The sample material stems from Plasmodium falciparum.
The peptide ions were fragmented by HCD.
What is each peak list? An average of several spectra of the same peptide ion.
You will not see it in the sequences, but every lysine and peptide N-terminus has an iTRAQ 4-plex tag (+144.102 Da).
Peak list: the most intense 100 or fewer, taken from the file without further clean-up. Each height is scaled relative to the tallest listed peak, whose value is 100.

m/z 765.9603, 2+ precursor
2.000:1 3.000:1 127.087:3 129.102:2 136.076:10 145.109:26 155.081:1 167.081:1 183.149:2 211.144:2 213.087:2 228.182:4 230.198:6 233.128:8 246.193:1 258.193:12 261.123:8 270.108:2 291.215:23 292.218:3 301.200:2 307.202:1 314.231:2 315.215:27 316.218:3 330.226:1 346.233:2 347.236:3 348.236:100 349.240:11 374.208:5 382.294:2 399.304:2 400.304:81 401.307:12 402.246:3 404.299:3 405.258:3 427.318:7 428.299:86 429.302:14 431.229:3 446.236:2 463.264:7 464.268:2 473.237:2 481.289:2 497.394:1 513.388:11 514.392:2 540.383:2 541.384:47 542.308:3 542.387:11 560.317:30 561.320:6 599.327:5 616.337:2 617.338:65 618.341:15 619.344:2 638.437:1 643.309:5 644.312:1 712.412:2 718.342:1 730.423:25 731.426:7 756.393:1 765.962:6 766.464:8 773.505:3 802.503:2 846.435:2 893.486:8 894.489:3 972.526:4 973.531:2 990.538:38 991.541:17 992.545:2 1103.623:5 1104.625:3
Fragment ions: y1 +K = 291.215; y2 +G = 348.236; y3 +D = 463.264; y4 +P = 560.317; y5 +G = 617.338; y6 +L = 730.423; y7 +Y = 893.486; y8 +P = 990.538; y9 +L = 1103.623; b1 +L = 258.193; b2 +G = 315.215; b3 +I = 428.299; b4 +L = 541.384; b5 +P = 638.437; y2-H2O = 330.226; y3-NH3 = 446.236; y4-H2O = 542.308; y5-H2O = 599.327; y6-H2O = 712.412; y8-H2O = 972.526; a1 = 230.198; a3 = 400.304; a4 = 513.388; prec++ = 765.962; internal GP-CO = 127.087; internal GP = 155.081; internal LP-CO = 183.149; internal LP = 211.144; internal PD = 213.087; internal PY-CO = 233.128; internal PY = 261.123; internal GPD = 270.108; internal LPY = 374.208; internal PYLG = 431.229; internal PYLGPD = 643.309; Y immonium = 136.076; intact tag = 145.109; y1 isotope = 292.218; b2 isotope = 316.218; y2 isotope = 349.240; a3 isotope = 401.307; b3 isotope = 429.302; y3 isotope = 464.268; a4 isotope = 514.392; b4 isotope = 542.387; y4 isotope = 561.320; y5 isotope = 618.341; y5 2nd isotope = 619.344; internal PYLGPD isotope = 644.312; y6 isotope = 731.426; prec++ isotope = 766.464; y7 isotope = 894.489; y8-H2O isotope = 973.531; y8 isotope = 991.541; y8 2nd isotope = 992.545; y9 isotope = 1104.625
Potential peptides: {"LGILPYLGPDGK": "99%"}
Modified residues: only the fixed ones; Molecular formula: C67[13C]6H119N15[15N]2O18; Backbone bonds with an ion: 11 of 11